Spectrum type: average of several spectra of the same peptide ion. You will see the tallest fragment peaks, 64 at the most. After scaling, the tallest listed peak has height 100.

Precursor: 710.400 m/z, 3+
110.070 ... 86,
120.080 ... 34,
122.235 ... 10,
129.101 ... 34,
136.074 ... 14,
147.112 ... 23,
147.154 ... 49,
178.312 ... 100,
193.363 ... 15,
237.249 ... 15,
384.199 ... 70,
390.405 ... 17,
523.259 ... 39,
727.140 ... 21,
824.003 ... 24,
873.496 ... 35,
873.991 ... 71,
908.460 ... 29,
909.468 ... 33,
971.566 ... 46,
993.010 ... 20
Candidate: VFHPLGEQHIASIAQIQLK
Match probability: 0.90
Monoisotopic mass: 2128.1793 Da
Protein: Chaperone protein ClpB (clpB, P63284)
Peak labels: 110.070 [immonium H], 120.080 [immonium F], 129.101 [y1-H2O], 147.112 [y1], 384.199 [b3], 523.259 [b9²⁺], 873.496 [y16²⁺], 873.991 [y16²⁺+i], 908.460 [b8], 971.566 [y9]

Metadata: Taxon: Escherichia coli. Fragment ions were generated by HCD.